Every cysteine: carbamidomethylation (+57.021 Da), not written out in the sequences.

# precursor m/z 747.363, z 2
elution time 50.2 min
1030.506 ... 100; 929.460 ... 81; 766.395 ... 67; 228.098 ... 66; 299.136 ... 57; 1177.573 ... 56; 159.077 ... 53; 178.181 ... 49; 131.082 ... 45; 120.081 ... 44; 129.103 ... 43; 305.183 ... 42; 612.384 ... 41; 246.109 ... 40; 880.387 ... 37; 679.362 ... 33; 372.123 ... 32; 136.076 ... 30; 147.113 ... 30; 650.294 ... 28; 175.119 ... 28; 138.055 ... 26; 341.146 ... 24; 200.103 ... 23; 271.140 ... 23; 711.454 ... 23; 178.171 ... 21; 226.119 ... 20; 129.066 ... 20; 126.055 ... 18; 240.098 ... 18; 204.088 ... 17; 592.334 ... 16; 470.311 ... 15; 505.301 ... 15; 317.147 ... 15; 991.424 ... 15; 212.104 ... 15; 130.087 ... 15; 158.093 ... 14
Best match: SASAFTYSSSSISAK
Est. probability: 99%
PTMs: none
Calculated mass: 1492.7046 Da
Bond coverage: 11 of 14
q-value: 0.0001
Protein's organism: Mus musculus
Ions assigned: 1030.506 -> y10, 929.460 -> y9, 766.395 -> y8, 228.098 -> b3-18, 299.136 -> b4-18, 1177.573 -> y11, 159.077 -> b2, 131.082 -> a2, 120.081 -> Imm-F, 129.103 -> y1-18, 305.183 -> y3, 246.109 -> b3, 679.362 -> y7, 136.076 -> Imm-Y, 147.113 -> y1, 592.334 -> y6, 505.301 -> y5, 317.147 -> b4, 130.087 -> y1-17

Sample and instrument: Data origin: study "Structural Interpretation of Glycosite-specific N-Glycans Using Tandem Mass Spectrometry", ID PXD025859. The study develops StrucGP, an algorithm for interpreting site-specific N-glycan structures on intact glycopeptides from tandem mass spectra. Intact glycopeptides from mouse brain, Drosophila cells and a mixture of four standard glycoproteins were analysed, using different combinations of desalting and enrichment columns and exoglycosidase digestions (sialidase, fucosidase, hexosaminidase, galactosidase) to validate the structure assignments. Proteolysis: trypsin. Mass spectrometer Orbitrap Fusion Lumos, fragmentation HCD.